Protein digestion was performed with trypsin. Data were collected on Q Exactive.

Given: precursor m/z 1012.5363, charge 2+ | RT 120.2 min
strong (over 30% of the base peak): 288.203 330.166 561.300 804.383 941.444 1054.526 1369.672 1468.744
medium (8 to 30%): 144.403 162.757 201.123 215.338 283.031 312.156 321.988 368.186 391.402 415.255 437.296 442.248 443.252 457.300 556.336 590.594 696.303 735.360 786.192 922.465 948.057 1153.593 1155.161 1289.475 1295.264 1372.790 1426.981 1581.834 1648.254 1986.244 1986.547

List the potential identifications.
LTDIIVSEVLHGADGTDIR
Confidence in the match: 99%

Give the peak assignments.
y2 = 288.203; b3 = 330.166; y10 = 1054.526; y14 = 1468.744; y8 = 804.383; y13 = 1369.672; y5 = 561.300; y9 = 941.444; b3-H2O = 312.156; b4 = 443.252; a4 = 415.255; y15 = 1581.834; y11 = 1153.593; b5 = 556.336